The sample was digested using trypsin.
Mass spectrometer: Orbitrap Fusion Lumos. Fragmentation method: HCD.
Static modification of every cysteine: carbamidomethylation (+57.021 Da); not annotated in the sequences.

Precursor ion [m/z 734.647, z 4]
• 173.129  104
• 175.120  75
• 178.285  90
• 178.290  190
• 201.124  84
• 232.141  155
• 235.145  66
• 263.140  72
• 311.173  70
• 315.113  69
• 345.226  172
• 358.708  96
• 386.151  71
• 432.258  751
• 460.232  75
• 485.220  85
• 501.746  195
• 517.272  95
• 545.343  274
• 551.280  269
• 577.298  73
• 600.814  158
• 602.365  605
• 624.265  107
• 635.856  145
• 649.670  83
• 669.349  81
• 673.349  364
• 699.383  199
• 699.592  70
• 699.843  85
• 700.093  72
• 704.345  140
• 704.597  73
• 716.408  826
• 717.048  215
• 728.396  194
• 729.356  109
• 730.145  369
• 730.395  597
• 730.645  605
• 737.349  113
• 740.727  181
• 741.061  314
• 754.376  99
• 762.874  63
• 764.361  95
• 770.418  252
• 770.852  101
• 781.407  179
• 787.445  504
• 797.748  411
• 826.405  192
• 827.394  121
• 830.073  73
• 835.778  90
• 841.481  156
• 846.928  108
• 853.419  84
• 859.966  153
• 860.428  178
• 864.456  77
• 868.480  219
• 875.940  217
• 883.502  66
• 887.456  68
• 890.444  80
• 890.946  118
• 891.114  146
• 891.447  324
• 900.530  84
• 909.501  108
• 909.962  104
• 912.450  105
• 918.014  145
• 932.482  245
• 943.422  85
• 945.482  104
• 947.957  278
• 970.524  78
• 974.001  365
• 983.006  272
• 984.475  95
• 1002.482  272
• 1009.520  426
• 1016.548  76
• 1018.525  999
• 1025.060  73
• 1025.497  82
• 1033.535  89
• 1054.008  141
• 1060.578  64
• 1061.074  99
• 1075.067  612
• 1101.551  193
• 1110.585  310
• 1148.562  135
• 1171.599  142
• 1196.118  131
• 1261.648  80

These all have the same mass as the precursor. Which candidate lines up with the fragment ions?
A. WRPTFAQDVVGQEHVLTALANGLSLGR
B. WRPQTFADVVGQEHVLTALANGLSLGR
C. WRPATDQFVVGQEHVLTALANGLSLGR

B
Compare the matched b and y ions: 31 for A, 33 for B and 29 for C.

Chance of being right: 99%
Fragment annotation: 175.120 (y1), 232.141 (y2), 345.226 (y3), 432.258 (y4), 545.343 (y5), 602.365 (y6), 716.408 (y7), 358.708 (y7++), 787.445 (y8), 900.530 (y9), 868.480 (y17++), 918.014 (y18++), 1025.060 (y20++), 1060.578 (y21++), 669.349 (b5), 887.456 (b7), 1002.482 (b8), 501.746 (b8++), 1101.551 (b9), 551.280 (b9++), 600.814 (b10++), 826.405 (b14++), 875.940 (b15++), 932.482 (b16++), 983.006 (b17++), 1018.525 (b18++), 1075.067 (b19++), 717.048 (b19+++), 1110.585 (b20++), 740.727 (b20+++), 1196.118 (b22++), 797.748 (b22+++), 864.456 (b24+++), 699.383 (y7-NH3), 770.418 (y8-NH3), 883.502 (y9-NH3), 859.966 (y17-NH3++), 909.501 (y18-NH3++), 1016.548 (y20-NH3++), 984.475 (b8-H2O), 974.001 (b17-H2O++), 1009.520 (b18-H2O++), 730.145 (parent-H2O++++), 730.395 (parent-NH3++++), 173.129 (int LS-CO), 201.124 (int LS), 730.645 (parent-NH3++++ isotope), 741.061 (b20+++ isotope), 1061.074 (y21++ isotope)